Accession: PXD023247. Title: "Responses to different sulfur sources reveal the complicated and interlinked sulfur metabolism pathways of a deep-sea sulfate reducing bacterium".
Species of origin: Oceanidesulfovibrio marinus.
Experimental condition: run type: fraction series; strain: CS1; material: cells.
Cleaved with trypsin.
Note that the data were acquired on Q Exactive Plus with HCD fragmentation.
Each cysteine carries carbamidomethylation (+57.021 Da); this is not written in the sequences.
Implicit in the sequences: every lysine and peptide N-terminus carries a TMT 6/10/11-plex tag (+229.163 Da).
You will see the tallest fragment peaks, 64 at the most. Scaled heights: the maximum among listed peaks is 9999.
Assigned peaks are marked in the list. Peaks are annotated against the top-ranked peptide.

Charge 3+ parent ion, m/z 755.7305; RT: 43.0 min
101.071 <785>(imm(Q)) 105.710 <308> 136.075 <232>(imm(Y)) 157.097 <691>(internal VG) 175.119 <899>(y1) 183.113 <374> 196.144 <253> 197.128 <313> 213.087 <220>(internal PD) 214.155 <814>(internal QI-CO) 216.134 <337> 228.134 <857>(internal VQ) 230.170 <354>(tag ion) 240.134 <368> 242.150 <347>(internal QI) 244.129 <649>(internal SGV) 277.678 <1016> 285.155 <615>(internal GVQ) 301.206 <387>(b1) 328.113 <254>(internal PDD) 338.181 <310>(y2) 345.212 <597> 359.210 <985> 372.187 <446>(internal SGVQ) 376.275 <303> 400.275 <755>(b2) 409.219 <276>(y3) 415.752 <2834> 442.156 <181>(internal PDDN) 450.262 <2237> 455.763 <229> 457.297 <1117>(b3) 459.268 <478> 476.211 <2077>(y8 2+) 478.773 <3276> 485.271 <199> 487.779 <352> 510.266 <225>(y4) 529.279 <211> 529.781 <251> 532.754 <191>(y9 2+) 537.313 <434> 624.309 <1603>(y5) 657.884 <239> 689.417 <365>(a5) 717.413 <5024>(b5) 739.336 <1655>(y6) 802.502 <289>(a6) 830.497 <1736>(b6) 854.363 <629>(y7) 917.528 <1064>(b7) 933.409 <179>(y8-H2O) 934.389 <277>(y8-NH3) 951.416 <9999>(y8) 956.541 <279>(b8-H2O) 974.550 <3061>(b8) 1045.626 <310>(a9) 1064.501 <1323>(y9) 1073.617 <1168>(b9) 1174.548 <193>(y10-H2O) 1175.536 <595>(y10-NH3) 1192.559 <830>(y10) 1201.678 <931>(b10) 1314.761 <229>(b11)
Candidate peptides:
* AVGPYLSGVQIPDDNTAYR: 0.99
Modifications: only the fixed ones | Calculated monoisotopic mass: 2264.1640 Da | Explained intensity: 74% | Backbone bonds with an ion: 17 of 18 | Precursor neutral mass: 2264.170 Da | Residues the ladder does not order: P4-Y5